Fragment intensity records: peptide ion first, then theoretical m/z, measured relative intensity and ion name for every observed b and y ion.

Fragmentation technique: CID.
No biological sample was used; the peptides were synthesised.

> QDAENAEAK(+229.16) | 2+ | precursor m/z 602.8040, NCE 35
244.093 (0.05) = b_2, 315.130 (0.09) = b_3, 376.276 (0.62) = y_1
381.221 (0.04) = y_5(2+), 444.173 (0.11) = b_4, 445.743 (0.07) = y_6(2+)
447.313 (1.00) = y_2, 481.261 (0.04) = y_7(2+), 538.775 (0.04) = y_8(2+)
558.215 (0.19) = b_5, 576.355 (0.85) = y_3, 629.253 (0.11) = b_6
647.393 (0.33) = y_4, 758.295 (0.16) = b_7, 761.435 (0.27) = y_5
829.332 (0.10) = b_8, 890.478 (0.11) = y_6, 961.515 (0.10) = y_7
1076.542 (0.01) = y_8

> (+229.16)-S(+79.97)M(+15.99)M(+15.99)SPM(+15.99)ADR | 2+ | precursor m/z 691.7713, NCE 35
290.146 (0.08) = y_2, 303.139 (0.02) = y_5(2+), 361.183 (0.16) = y_3
397.169 (0.35) = b_1, 493.691 (0.07) = y_8(2+), 508.218 (0.08) = y_4
544.204 (0.15) = b_2, 605.271 (1.00) = y_5, 692.303 (0.02) = y_6
778.271 (0.20) = b_4, 839.339 (0.15) = y_7, 875.324 (0.07) = b_5
986.374 (0.38) = y_8, 1022.360 (0.11) = b_6, 1093.397 (0.12) = b_7
1208.424 (0.53) = b_8

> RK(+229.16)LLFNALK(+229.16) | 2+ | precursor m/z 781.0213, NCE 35
376.276 (0.83) = y_1, 489.360 (0.43) = y_2, 501.327 (0.01) = b_6(2+)
514.366 (0.28) = b_2, 524.342 (0.02) = y_7(2+), 536.845 (0.04) = b_7(2+)
560.397 (0.39) = y_3, 593.387 (0.05) = b_8(2+), 627.450 (0.43) = b_3
674.440 (0.72) = y_4, 702.971 (0.18) = y_8(2+), 740.534 (0.56) = b_4
821.508 (1.00) = y_5, 887.603 (0.28) = b_5, 934.592 (0.93) = y_6
1001.646 (0.30) = b_6, 1047.676 (0.66) = y_7, 1072.683 (0.44) = b_7
1185.767 (0.37) = b_8, 1404.934 (0.59) = y_8

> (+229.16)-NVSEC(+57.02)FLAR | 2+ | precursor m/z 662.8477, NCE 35
246.156 (0.05) = y_2, 344.213 (0.74) = b_1, 359.240 (0.07) = y_3
398.195 (0.02) = y_6(2+), 441.711 (0.04) = y_7(2+), 443.282 (0.52) = b_2
491.245 (0.02) = y_8(2+), 506.309 (0.12) = y_4, 530.314 (0.35) = b_3
666.339 (0.13) = y_5, 795.382 (0.19) = y_6, 819.387 (0.55) = b_5
882.414 (1.00) = y_7, 966.455 (0.82) = b_6, 981.482 (0.56) = y_8
1079.539 (0.61) = b_7, 1150.576 (0.52) = b_8

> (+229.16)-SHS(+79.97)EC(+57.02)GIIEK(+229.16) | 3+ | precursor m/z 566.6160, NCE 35
309.705 (0.05) = y_3(2+), 311.133 (0.02) = b_3(2+), 375.655 (0.04) = b_4(2+)
376.276 (0.37) = y_1, 394.758 (0.02) = y_5(2+), 454.261 (0.05) = b_2
455.670 (0.13) = b_5(2+), 474.773 (0.04) = y_6(2+), 484.181 (0.55) = b_6(2+)
505.318 (0.75) = y_2, 539.294 (0.15) = y_7(2+), 540.723 (1.00) = b_7(2+)
597.265 (0.46) = b_8(2+), 618.402 (0.99) = y_3, 621.260 (0.02) = b_3
622.793 (0.02) = y_8(2+), 661.786 (0.24) = b_9(2+), 731.486 (0.09) = y_4
750.302 (0.03) = b_4, 788.508 (0.10) = y_5, 910.333 (0.01) = b_5
948.539 (0.01) = y_6, 967.354 (0.02) = b_6, 1080.438 (0.03) = b_7

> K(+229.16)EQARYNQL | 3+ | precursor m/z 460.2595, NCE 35
132.102 (0.01) = y_1, 244.158 (0.03) = b_2(2+), 260.160 (0.02) = y_2
308.187 (0.08) = b_3(2+), 343.705 (0.06) = b_4(2+), 374.203 (0.04) = y_3
382.706 (0.03) = y_6(2+), 421.756 (0.12) = b_5(2+), 446.735 (0.04) = y_7(2+)
487.308 (0.13) = b_2, 503.288 (0.08) = b_6(2+), 537.267 (0.01) = y_4
560.309 (0.19) = b_7(2+), 615.366 (0.03) = b_3, 624.338 (1.00) = b_8(2+)
693.368 (0.01) = y_5, 764.405 (0.02) = y_6

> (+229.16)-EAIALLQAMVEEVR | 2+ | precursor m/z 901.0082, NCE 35
274.187 (0.06) = y_2, 359.213 (0.38) = b_1, 403.230 (0.14) = y_3
430.250 (0.49) = b_2, 532.273 (0.07) = y_4, 543.334 (0.62) = b_3
614.371 (0.81) = b_4, 629.845 (0.01) = y_11(2+), 631.341 (0.16) = y_5
727.455 (0.87) = b_5, 762.381 (0.19) = y_6, 833.419 (0.38) = y_7
840.539 (0.54) = b_6, 961.477 (0.46) = y_8, 968.598 (0.32) = b_7
1039.635 (0.32) = b_8, 1074.561 (0.70) = y_9, 1170.675 (0.19) = b_9
1187.645 (0.48) = y_10, 1258.682 (1.00) = y_11, 1269.744 (0.15) = b_10
1371.766 (0.23) = y_12, 1398.786 (0.11) = b_11, 1442.804 (0.36) = y_13
1527.829 (0.14) = b_12, 1626.897 (0.09) = b_13

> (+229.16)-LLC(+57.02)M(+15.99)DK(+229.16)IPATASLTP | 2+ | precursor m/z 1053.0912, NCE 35
674.890 (0.04) = b_7(2+), 757.409 (0.03) = y_8, 758.935 (0.03) = b_9(2+)
809.459 (0.04) = b_10(2+), 844.978 (0.08) = b_11(2+), 870.493 (0.01) = y_9
878.431 (0.06) = b_5, 888.494 (0.13) = b_12(2+), 945.036 (0.18) = b_13(2+)
995.560 (1.00) = b_14(2+), 1227.751 (0.04) = y_10, 1235.689 (0.01) = b_6
1348.773 (0.13) = b_7, 1516.863 (0.01) = b_9

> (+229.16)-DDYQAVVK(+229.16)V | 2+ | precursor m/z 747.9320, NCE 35
345.197 (0.15) = b_1, 460.224 (0.57) = b_2, 475.344 (0.29) = y_2
574.413 (0.31) = y_3, 575.837 (0.13) = y_8(2+), 623.287 (0.13) = b_3
673.481 (0.16) = y_4, 689.393 (1.00) = b_8(2+), 751.346 (0.06) = b_4
822.383 (0.25) = b_5, 872.577 (0.12) = y_6, 921.452 (0.29) = b_6
1020.520 (0.22) = b_7, 1035.640 (0.38) = y_7, 1150.667 (0.10) = y_8

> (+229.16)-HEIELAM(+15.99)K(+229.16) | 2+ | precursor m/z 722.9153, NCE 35
354.220 (0.01) = y_4(2+), 367.229 (0.68) = b_1, 369.703 (0.02) = b_4(2+)
376.276 (0.35) = y_1, 418.741 (0.01) = y_5(2+), 475.283 (0.01) = y_6(2+)
496.272 (1.00) = b_2, 523.311 (0.30) = y_2, 535.281 (0.04) = b_7(2+)
594.348 (0.47) = y_3, 609.356 (0.72) = b_3, 707.432 (0.63) = y_4
738.398 (0.82) = b_4, 836.475 (0.49) = y_5, 851.482 (0.53) = b_5
922.520 (0.55) = b_6, 949.559 (0.78) = y_6, 1069.555 (0.21) = b_7
1078.602 (0.49) = y_7

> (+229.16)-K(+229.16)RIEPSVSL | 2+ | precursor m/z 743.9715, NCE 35
493.332 (1.00) = b_4(2+), 502.287 (0.13) = y_5, 541.858 (0.05) = b_5(2+)
585.374 (0.22) = b_6(2+), 587.428 (0.06) = b_1, 631.330 (0.01) = y_6
634.908 (0.27) = b_7(2+), 678.424 (0.51) = b_8(2+), 856.613 (0.04) = b_3
900.515 (0.04) = y_8, 985.656 (0.22) = b_4, 1169.741 (0.01) = b_6
1268.809 (0.02) = b_7

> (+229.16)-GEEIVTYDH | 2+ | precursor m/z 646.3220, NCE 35
271.104 (0.21) = y_2, 416.234 (0.09) = b_2, 434.167 (0.16) = y_3
503.230 (0.02) = y_8(2+), 535.215 (0.29) = y_4, 545.277 (0.19) = b_3
634.283 (0.08) = y_5, 658.361 (0.26) = b_4, 747.367 (0.04) = y_6
757.429 (0.59) = b_5, 858.477 (0.33) = b_6, 876.410 (0.02) = y_7
1005.452 (0.06) = y_8, 1021.540 (0.18) = b_7, 1136.567 (1.00) = b_8

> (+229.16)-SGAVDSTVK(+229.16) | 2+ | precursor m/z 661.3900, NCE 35
317.202 (0.15) = b_1, 332.216 (0.01) = y_4(2+), 374.224 (0.16) = b_2
376.276 (1.00) = y_1, 389.729 (0.03) = y_5(2+), 445.261 (0.64) = b_3
474.782 (0.05) = y_7(2+), 475.344 (0.39) = y_2, 503.293 (0.07) = y_8(2+)
544.329 (0.70) = b_4, 576.392 (0.31) = y_3, 663.424 (0.08) = y_4
746.388 (0.17) = b_6, 778.451 (0.51) = y_5, 847.436 (0.24) = b_7
877.519 (0.29) = y_6, 946.504 (0.31) = b_8, 948.556 (0.11) = y_7
1005.578 (0.24) = y_8

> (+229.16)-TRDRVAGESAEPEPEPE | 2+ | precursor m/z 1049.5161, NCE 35
331.218 (0.01) = b_1, 471.209 (0.10) = y_4, 487.319 (0.02) = b_2
557.812 (0.06) = b_8(2+), 601.328 (0.02) = b_9(2+), 602.346 (0.23) = b_3
636.847 (0.07) = b_10(2+), 697.304 (0.16) = y_6, 701.368 (0.32) = b_11(2+)
749.894 (0.06) = b_12(2+), 758.447 (0.02) = b_4, 806.360 (0.02) = y_15(2+)
814.416 (0.87) = b_13(2+), 826.346 (0.02) = y_7, 857.515 (0.01) = b_5
862.942 (0.03) = b_14(2+), 884.411 (0.03) = y_16(2+), 897.384 (0.07) = y_8
927.463 (1.00) = b_15(2+), 928.553 (0.07) = b_6, 975.990 (0.05) = b_16(2+)
984.416 (0.20) = y_9, 985.574 (0.28) = b_7, 1114.617 (0.09) = b_8
1170.480 (0.01) = y_11, 1272.686 (0.08) = b_10, 1401.728 (0.19) = b_11
1496.686 (0.23) = y_14, 1498.781 (0.01) = b_12, 1611.713 (0.06) = y_15
1627.824 (0.02) = b_13